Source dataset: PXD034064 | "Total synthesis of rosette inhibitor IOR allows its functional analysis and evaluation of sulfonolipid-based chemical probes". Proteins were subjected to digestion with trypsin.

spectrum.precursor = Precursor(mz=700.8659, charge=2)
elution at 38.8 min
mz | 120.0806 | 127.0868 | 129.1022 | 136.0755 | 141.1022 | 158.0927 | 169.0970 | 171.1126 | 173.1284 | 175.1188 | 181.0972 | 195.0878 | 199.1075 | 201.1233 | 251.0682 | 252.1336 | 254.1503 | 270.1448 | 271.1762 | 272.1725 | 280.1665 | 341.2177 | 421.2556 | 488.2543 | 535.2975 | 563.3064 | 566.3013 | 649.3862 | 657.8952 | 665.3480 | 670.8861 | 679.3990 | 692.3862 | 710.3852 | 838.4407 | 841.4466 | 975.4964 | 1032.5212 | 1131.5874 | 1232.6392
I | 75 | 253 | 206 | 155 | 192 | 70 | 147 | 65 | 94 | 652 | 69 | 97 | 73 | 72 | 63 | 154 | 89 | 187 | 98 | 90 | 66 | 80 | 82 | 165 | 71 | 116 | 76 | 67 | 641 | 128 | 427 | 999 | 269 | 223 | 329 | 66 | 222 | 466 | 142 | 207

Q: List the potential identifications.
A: APTVGHQFTSSLR (prob. 0.99)

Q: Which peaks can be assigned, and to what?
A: 175.1188 -> y1 | 1032.5212 -> y9 | 838.4407 -> y7 | 710.3852 -> y6 | 975.4964 -> y8 | 1232.6392 -> y11 | 141.1022 -> a2 | 270.1448 -> b3 | 488.2543 -> y8++ | 252.1336 -> b3-H2O | 169.0970 -> b2 | 1131.5874 -> y10 | 665.3480 -> y12++ | 271.1762 -> y2-NH3 | 195.0878 -> int(GH) | 173.1284 -> int(TV-CO) | 566.3013 -> y10++ | 120.0806 -> immonium F | 199.1075 -> int(PT) | 201.1233 -> int(TV) | 158.0927 -> y1-NH3 | 181.0972 -> int(PT-H2O) | 171.1126 -> int(PT-CO)

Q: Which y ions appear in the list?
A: y1, y6, y7, y8, y9, y10, y11 and y12.

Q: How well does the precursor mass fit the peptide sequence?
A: The computed m/z is 700.8677; the error is therefore -2.5 ppm.

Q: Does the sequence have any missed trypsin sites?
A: Missed sites: 0.